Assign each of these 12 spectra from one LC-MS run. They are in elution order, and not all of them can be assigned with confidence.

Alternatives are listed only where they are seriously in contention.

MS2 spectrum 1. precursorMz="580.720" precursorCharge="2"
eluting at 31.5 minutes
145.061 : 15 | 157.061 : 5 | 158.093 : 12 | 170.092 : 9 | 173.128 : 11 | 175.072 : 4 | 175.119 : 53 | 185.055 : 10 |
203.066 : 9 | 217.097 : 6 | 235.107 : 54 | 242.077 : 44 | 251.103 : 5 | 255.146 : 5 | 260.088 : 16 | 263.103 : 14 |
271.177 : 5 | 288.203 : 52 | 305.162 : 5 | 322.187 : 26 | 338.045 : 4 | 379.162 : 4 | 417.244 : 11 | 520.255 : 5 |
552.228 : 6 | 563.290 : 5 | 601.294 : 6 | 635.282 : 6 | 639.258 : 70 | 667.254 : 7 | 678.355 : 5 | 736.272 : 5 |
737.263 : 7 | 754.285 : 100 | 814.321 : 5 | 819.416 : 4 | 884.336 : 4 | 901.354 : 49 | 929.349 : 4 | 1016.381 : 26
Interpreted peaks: {"175.119": "y1 +R", "288.203": "y2 +L", "417.244": "y3 +E", "639.258": "y4 +C(+119.00)", "754.285": "y5 +D", "901.354": "y6 +F", "1016.381": "y7 +D", "145.061": "b2 +GS", "260.088": "b3 +D", "158.093": "y1-NH3", "271.177": "y2-NH3", "736.272": "y5-H2O", "737.263": "y5-NH3", "242.077": "b3-H2O", "175.072": "int(SD-CO)", "185.055": "int(SD-H2O)", "203.066": "int(SD)", "235.107": "int(DF-CO)", "263.103": "int(DF)", "338.045": "int(DC(+119.00))"}
Sequence: GSDFDC(+119.00)ELR
Probability correct: 90%

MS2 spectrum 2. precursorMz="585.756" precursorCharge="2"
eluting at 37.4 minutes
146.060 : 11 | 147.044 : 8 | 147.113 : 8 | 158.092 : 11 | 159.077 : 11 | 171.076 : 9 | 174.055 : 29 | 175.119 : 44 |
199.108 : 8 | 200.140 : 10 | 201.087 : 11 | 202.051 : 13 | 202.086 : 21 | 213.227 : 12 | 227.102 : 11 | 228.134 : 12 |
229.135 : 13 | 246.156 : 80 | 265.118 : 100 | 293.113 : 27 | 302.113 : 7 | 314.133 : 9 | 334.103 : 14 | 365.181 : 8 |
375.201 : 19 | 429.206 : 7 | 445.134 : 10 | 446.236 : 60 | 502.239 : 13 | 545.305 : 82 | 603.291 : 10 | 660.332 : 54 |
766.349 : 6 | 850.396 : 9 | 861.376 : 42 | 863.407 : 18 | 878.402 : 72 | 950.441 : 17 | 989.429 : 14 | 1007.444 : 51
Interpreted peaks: {"175.119": "y1 +R", "246.156": "y2 +A", "375.201": "y3 +E", "446.236": "y4 +A", "545.305": "y5 +V", "660.332": "y6 +D", "878.402": "y7 +W(+31.99)", "1007.444": "y8 +E", "293.113": "b2 +YE", "158.092": "y1-NH3", "429.206": "y4-NH3", "861.376": "y7-NH3", "989.429": "y8-H2O", "265.118": "a2", "201.087": "int(AE)", "334.103": "int(W(+31.99)D)"}
Sequence: YEW(+31.99)DVAEAR
Probability correct: 90%

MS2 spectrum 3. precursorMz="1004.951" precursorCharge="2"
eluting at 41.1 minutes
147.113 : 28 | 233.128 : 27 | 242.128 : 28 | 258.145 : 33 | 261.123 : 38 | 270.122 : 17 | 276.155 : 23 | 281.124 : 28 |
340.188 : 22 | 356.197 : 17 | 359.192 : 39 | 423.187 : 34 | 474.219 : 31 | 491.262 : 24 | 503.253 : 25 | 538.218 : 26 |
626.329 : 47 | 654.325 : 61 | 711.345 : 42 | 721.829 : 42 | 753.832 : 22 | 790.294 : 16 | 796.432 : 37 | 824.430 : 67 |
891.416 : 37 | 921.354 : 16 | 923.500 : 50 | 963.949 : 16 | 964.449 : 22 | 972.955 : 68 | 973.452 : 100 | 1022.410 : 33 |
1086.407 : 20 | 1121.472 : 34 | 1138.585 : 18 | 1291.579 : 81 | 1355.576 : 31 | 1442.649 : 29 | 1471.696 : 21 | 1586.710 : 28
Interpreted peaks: {"147.113": "y1 +K", "276.155": "y2 +E", "423.187": "y3 +M(+15.99)", "538.218": "y4 +D", "1086.407": "y8", "753.832": "y12²⁺", "261.123": "b2 +YP", "503.253": "b4 +IE", "923.500": "b8", "1138.585": "b10 +TN", "1471.696": "b12 +W(+31.99)D", "1586.710": "b13 +D", "258.145": "y2-H2O", "359.192": "y3-CH4SO", "474.219": "y4-CH4SO", "921.354": "y7-CH4SO", "1022.410": "y8-CH4SO", "1442.649": "y12-CH4SO", "721.829": "y12-CH4SO²⁺", "356.197": "b3-H2O", "233.128": "a2", "972.955": "precursor-CH4SO²⁺", "340.188": "int(PIE)", "973.452": "precursor-CH4SO²⁺+i"}
Sequence: YPIEHGIITNW(+31.99)DDM(+15.99)EK
Probability correct: 85%
Competing matches: other 15%

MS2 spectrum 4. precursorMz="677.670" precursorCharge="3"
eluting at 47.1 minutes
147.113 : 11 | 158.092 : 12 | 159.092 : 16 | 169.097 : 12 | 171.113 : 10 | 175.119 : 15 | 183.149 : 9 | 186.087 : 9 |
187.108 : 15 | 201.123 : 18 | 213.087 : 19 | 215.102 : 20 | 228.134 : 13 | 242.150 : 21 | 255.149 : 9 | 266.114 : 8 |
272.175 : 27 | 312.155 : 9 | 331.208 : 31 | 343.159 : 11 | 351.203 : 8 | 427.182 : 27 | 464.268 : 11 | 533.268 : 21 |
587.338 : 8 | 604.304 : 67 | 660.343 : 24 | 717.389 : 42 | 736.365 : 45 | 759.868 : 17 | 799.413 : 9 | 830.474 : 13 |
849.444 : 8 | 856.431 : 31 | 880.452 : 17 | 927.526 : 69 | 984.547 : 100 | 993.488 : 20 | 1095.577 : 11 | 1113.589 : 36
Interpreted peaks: {"147.113": "y1 +K", "587.338": "y4 +W(+3.99)HL", "799.413": "y6 +PD", "856.431": "y7 +G", "993.488": "y8 +H", "604.304": "y10²⁺ +DV", "759.868": "y13²⁺ +PDV", "215.102": "b2 +VD", "187.108": "a2", "312.155": "int(PDV)", "343.159": "int(DIN)", "427.182": "int(PDVD)", "159.092": "imm(W)"}
Sequence: VDINAPDVDVHGPDW(+3.99)HLK
Probability correct: 35%
Competing matches: other 65%

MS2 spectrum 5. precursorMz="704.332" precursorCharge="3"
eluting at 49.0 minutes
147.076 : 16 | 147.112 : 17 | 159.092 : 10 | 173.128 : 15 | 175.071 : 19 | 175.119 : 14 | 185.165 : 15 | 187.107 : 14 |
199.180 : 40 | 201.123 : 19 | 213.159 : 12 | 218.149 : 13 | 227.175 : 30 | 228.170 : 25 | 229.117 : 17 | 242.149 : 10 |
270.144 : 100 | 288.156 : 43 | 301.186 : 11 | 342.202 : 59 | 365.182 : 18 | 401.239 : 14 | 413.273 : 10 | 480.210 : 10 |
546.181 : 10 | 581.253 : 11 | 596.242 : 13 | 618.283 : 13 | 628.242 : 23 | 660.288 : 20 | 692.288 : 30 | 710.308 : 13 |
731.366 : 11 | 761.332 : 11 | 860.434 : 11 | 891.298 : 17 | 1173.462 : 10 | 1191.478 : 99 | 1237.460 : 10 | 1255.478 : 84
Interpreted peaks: {"147.112": "y1 +K", "218.149": "y2 +A", "365.182": "y3 +M(+15.99)", "480.210": "y4 +D", "581.253": "y5 +T", "710.308": "y6 +E", "1255.478": "y10", "628.242": "y10²⁺", "692.288": "y11²⁺ +K", "175.071": "b2 +SS", "288.156": "b3 +I", "401.239": "b4 +L", "201.123": "y2-NH3", "301.186": "y3-CH4SO", "761.332": "y7-CH4SO", "1191.478": "y10-CH4SO", "1237.460": "y10-H2O", "596.242": "y10-CH4SO²⁺", "660.288": "y11-CH4SO²⁺", "270.144": "b3-H2O", "147.076": "a2", "199.180": "int(IL-CO)", "227.175": "int(IL)", "228.170": "int(VK)", "229.117": "int(LD)", "342.202": "int(LLD)", "546.181": "int(PW(+31.99)DD)", "159.092": "imm(W)"}
Sequence: SSILLDVKPW(+31.99)DDETDM(+15.99)AK
Probability correct: 85%
Competing matches: other 15%

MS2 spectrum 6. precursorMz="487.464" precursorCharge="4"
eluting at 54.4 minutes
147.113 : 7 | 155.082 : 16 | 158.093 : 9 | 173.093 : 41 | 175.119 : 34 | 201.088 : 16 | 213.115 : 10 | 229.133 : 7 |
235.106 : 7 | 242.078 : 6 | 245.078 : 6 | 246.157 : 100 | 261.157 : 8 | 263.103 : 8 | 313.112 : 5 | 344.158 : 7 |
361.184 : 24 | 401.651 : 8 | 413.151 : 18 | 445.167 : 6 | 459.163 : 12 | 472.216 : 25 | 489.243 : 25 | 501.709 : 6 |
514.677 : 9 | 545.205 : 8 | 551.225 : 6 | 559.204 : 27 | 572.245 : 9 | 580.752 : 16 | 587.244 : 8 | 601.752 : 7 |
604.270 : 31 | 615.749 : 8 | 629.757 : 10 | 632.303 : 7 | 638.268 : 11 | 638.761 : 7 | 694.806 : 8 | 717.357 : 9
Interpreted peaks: {"175.119": "y1 +R", "246.157": "y2 +A", "361.184": "y3 +D", "489.243": "y4 +Q", "604.270": "y5 +D", "717.357": "y6 +I", "638.268": "y10²⁺", "694.806": "y11²⁺ +I", "201.088": "b2 +AE", "158.093": "y1-NH3", "229.133": "y2-NH3", "344.158": "y3-NH3", "472.216": "y4-NH3", "587.244": "y5-NH3", "629.757": "y10-NH3²⁺", "173.093": "a2", "245.078": "int(ED)"}
Sequence: AEDGSVIDYELIDQDAR plus a calcium ion in place of two protons (+37.947 Da), site not determined
Probability correct: 90%

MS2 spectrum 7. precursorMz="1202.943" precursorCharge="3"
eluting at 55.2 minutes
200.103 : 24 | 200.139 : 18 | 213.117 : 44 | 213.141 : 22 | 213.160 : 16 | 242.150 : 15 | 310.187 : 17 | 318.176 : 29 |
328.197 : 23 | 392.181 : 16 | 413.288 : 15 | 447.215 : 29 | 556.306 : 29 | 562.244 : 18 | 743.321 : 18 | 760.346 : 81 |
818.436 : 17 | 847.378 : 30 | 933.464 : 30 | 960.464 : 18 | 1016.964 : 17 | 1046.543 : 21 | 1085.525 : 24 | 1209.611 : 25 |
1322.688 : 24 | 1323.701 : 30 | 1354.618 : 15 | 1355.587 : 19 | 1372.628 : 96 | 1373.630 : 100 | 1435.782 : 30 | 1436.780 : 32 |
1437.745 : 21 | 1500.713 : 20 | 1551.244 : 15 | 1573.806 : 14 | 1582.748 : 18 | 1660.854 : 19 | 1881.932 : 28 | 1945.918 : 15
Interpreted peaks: {"318.176": "y3 +NGK", "447.215": "y4 +E", "562.244": "y5 +D", "760.346": "y7 +PT", "847.378": "y8 +S", "960.464": "y9 +L", "1372.628": "y13", "1500.713": "y14 +K", "200.139": "b2 +KA", "328.197": "b3 +Q", "556.306": "b5 +LD", "818.436": "b7 +YV", "933.464": "b8 +D", "1046.543": "b9 +L", "1209.611": "b10 +Y", "1322.688": "b11 +L", "1435.782": "b12 +I", "743.321": "y7-NH3", "1354.618": "y13-H2O", "1355.587": "y13-NH3", "310.187": "b3-H2O", "200.103": "int(AQ)", "242.150": "int(QL)", "392.181": "int(LDY)", "1323.701": "b11+i", "1373.630": "y13+i", "1436.780": "b12+i"}
Sequence: KAQLDYVDLYLIHSPM(+15.99)SLKPGEELSPTDENGK isolated at M+3
Probability correct: 95%

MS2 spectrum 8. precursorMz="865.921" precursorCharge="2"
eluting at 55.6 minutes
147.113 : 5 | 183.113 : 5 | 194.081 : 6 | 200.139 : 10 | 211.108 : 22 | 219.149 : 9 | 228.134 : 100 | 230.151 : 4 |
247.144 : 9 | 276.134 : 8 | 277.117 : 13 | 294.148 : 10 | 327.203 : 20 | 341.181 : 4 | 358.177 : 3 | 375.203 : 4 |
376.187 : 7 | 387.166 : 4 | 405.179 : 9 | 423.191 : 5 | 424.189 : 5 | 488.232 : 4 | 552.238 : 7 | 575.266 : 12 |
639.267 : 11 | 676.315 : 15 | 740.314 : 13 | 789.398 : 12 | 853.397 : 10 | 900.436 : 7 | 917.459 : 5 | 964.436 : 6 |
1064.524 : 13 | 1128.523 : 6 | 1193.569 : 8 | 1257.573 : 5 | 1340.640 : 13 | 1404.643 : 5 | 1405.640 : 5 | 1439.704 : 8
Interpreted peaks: {"147.113": "y1 +K", "294.148": "y2 +M(+15.99)", "423.191": "y3 +E", "552.238": "y4 +E", "639.267": "y5 +S", "740.314": "y6 +T", "853.397": "y7 +L", "1128.523": "y9 +FQ", "1257.573": "y10 +E", "1404.643": "y11 +F", "228.134": "b2 +VQ", "327.203": "b3 +V", "230.151": "y2-CH4SO", "405.179": "y3-H2O", "488.232": "y4-CH4SO", "575.266": "y5-CH4SO", "676.315": "y6-CH4SO", "789.398": "y7-CH4SO", "917.459": "y8-CH4SO", "964.436": "y8-NH3", "1064.524": "y9-CH4SO", "1193.569": "y10-CH4SO", "1340.640": "y11-CH4SO", "1439.704": "y12-CH4SO", "211.108": "b2-NH3", "200.139": "a2", "219.149": "int(VF-CO)", "247.144": "int(VF)", "276.134": "int(FQ)", "277.117": "int(FE)", "358.177": "int(VFE-H2O)", "375.203": "int(QVF)", "376.187": "int(VFE)", "424.189": "int(FEF)", "1405.640": "y11+i"}
Sequence: VQVFEFQLTSEEM(+15.99)K
Probability correct: 99%

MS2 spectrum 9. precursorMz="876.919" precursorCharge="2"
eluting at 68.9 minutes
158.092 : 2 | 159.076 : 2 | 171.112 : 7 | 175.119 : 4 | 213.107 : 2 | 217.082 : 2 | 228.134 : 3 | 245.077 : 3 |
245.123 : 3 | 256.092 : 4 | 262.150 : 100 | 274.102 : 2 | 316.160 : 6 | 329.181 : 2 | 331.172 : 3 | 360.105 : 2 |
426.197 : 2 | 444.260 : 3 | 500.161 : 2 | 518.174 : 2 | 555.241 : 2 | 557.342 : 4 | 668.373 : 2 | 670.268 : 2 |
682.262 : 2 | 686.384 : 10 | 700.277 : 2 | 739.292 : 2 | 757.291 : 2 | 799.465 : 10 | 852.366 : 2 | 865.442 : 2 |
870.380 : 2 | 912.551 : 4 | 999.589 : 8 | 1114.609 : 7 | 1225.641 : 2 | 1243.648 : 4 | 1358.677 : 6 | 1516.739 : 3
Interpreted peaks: {"175.119": "y1 +R", "262.150": "y2 +S", "865.442": "y7", "171.112": "b2 +GL", "228.134": "b3 +G", "329.181": "b4 +T", "158.092": "y1-NH3", "245.123": "y2-NH3", "426.197": "b5-H2O", "555.241": "b6-H2O", "670.268": "b7-H2O", "757.291": "b8-H2O", "870.380": "b9-H2O", "159.076": "int(GT)", "217.082": "int(TD)", "245.077": "int(DE)", "256.092": "int(GTD-H2O)", "274.102": "int(GTD)", "360.105": "int(DED)"}
Sequence: GLGTDEDSLIEIIC(+31.99)SR
Probability correct: 35%
Competing matches: other 65%

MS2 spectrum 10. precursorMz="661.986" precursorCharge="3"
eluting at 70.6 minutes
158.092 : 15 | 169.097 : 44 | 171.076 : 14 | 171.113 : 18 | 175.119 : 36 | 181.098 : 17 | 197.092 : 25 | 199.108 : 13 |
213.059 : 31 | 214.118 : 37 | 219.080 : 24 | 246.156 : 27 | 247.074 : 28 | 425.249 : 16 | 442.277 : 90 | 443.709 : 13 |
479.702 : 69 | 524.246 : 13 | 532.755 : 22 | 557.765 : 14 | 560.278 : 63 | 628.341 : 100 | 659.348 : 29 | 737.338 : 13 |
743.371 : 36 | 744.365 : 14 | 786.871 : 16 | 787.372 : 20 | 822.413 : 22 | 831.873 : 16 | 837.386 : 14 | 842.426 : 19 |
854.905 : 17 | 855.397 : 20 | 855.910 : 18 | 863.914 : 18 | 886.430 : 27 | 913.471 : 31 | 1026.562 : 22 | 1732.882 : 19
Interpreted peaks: {"175.119": "y1 +R", "442.277": "y4 +PLG", "628.341": "y6 +GE", "743.371": "y7 +D", "842.426": "y8 +V", "913.471": "y9 +A", "1026.562": "y10 +I", "737.338": "y13²⁺ +FFD(+37.95)", "786.871": "y14²⁺ +V", "837.386": "y15²⁺ +T", "214.118": "b2 +VN", "158.092": "y1-NH3", "425.249": "y4-NH3", "197.092": "b2-NH3", "171.113": "int(AV)", "181.098": "int(PT-H2O)", "199.108": "int(PT)", "787.372": "y14²⁺+i"}
Sequence: VNPTVFFDIAVDGEPLGR with a calcium ion in place of two protons (+37.947 Da) (unlocalised)
Probability correct: 90%

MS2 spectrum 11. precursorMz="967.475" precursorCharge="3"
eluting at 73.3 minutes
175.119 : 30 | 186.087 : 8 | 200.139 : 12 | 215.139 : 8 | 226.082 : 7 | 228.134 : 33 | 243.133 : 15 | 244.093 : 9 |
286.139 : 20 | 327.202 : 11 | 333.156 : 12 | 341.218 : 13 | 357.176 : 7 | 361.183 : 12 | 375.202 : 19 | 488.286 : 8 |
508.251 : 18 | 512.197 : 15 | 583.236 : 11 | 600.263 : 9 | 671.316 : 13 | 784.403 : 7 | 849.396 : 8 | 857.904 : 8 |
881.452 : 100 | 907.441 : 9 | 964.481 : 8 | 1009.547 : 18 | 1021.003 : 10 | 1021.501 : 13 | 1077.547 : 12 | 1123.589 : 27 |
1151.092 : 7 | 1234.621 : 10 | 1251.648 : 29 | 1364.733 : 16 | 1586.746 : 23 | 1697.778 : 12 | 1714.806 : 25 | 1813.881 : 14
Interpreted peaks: {"175.119": "y1 +R", "361.183": "y3 +AD", "508.251": "y4 +F", "671.316": "y5 +Y", "784.403": "y6 +L", "881.452": "y7 +P", "1009.547": "y8 +K", "1123.589": "y9 +N", "1251.648": "y10 +Q", "1364.733": "y11 +I", "1586.746": "y12 +C(+119.00)", "1714.806": "y13 +Q", "857.904": "y13²⁺", "1813.881": "y14 +V", "907.441": "y14²⁺", "1021.003": "y16²⁺ +NL", "1077.547": "y17²⁺ +L", "286.139": "b3 +GDL", "600.263": "b6 +ENA", "1234.621": "y10-NH3", "1697.778": "y13-NH3", "849.396": "y13-NH3²⁺", "512.197": "b5-NH3", "583.236": "b6-NH3", "186.087": "int(NA)", "200.139": "int(LN-CO)", "215.139": "int(LE-CO)", "226.082": "int(EN-H2O)", "228.134": "int(LN)", "243.133": "int(LE)", "244.093": "int(EN)", "327.202": "int(NLV)", "333.156": "int(NAF)", "341.218": "int(LNL)", "357.176": "int(LEN)", "375.202": "int(FLN)", "488.286": "int(FLNL)", "1021.501": "y16²⁺+i"}
Sequence: GDLENAFLNLVQC(+119.00)IQNKPLYFADR
Probability correct: 90%

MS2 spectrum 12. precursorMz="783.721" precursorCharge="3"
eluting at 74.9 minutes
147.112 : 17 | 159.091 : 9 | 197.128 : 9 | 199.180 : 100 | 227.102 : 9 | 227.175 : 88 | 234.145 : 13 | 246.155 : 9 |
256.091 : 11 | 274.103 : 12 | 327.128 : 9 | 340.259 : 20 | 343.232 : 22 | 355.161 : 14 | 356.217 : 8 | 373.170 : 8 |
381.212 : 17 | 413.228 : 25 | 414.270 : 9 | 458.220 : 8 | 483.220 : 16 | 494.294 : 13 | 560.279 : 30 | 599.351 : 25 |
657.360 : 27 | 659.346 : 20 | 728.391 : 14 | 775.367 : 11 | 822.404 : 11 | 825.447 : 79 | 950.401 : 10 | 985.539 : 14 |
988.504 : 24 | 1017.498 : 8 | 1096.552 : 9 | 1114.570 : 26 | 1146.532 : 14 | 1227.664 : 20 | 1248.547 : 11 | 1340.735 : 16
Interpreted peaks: {"147.112": "y1 +K", "343.232": "y3 +PV", "414.270": "y4 +A", "599.351": "y6 +GQ", "728.391": "y7 +E", "825.447": "y8 +P", "413.228": "y8²⁺", "988.504": "y9 +Y", "274.103": "b3 +DGT", "373.170": "b4 +V", "950.401": "b8", "1248.547": "b11 +INA", "256.091": "b3-H2O", "355.161": "b4-H2O", "356.217": "int(ELI)", "483.220": "int(PEGQA)"}
Sequence: DGTVLC(+119.00)ELINALYPEGQAPVK
Probability correct: 85%
Competing matches: other 15%

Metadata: Source organism: Homo sapiens. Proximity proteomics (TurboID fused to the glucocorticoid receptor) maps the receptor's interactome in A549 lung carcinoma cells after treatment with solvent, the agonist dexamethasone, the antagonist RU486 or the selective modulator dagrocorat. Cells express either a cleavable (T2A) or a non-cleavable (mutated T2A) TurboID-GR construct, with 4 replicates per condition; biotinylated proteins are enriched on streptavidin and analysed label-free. Proteolytic enzyme: trypsin. The peptide ions were fragmented by HCD; the mass spectrometer was Q Exactive HF.